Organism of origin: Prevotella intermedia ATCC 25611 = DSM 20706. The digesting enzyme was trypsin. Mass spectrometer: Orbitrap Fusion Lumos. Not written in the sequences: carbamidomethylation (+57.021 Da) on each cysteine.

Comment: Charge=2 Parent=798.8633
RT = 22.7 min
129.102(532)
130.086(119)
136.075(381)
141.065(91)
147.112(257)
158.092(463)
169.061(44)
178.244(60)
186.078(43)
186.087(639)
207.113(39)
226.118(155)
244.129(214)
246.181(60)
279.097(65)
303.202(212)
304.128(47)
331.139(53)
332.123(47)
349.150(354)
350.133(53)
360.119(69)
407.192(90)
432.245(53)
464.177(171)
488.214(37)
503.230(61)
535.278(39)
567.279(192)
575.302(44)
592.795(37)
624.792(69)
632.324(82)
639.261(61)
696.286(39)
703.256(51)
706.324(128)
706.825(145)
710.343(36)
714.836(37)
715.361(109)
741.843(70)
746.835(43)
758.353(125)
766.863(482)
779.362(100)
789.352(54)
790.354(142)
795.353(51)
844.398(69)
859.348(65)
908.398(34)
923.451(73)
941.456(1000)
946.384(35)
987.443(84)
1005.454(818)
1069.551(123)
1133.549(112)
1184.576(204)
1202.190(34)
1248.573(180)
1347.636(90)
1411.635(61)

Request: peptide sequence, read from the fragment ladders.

Precursor (2+) at m/z 798.8633: neutral mass 1595.712 Da.

y ladder (C-terminus first), start = water + proton (19.018):
y1 147.112: +128.094 = K
y2 246.181: +99.069 = V
y3 303.202: +57.021 = G
y4 432.245: +129.043 = E
y5 575.302: +143.057 = E(+14.02)
y6 632.324: +57.022 = G
y7 779.362: +147.038 = M(+15.99)
y8 908.398: +129.036 = E
y9 1005.454: +97.056 = P
y10 1133.549: +128.095 = K
y11 1248.573: +115.024 = D
y12 1411.635: +163.062 = Y
Beyond the last y ion, up to the whole peptide (MH+): 185.08 = a gap (could be A + N, or G + Q, in either order)

b-ion series, N-terminus onward, starting at 1.007 (a proton):
b2 186.087: +185.080 = a gap (could be A + N, or G + Q, in either order)
b3 349.150: +163.063 = Y
b4 464.177: +115.027 = D

From these steps alone: <185.080>YDKPEM(ox)GE(me)EGVK.

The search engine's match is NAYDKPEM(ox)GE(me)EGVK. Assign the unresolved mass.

The gap of 185.080 is NA, calculated 185.080.
Total: 1595.714 Da calculated, 1595.712 Da from the precursor.

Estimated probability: 0.85
Peak labels: {"129.102": "y1-H2O", "130.086": "y1-NH3", "136.075": "Imm-Y", "147.112": "y1", "158.092": "a2", "169.061": "b2-NH3", "186.087": "b2", "244.129": "int DK", "246.181": "y2", "279.097": "int YD", "303.202": "y3", "331.139": "b3-H2O", "332.123": "b3-NH3", "349.150": "b3", "350.133": "int AYD", "407.192": "int YDK", "432.245": "y4", "464.177": "b4", "503.230": "y9^2", "535.278": "y10-CH4SO^2", "567.279": "y10^2", "575.302": "y5", "592.795": "y11-CH4SO^2", "624.792": "y11^2", "632.324": "y6", "703.256": "int PEM(ox)GE(me)E", "706.324": "y12^2", "706.825": "y12^2+i", "715.361": "y7-CH4SO", "741.843": "y13^2", "766.863": "precursor-CH4SO^2", "779.362": "y7", "790.354": "precursor-NH3^2", "844.398": "y8-CH4SO", "908.398": "y8", "941.456": "y9-CH4SO", "987.443": "y9-H2O", "1005.454": "y9", "1069.551": "y10-CH4SO", "1133.549": "y10", "1184.576": "y11-CH4SO", "1248.573": "y11", "1347.636": "y12-CH4SO", "1411.635": "y12"}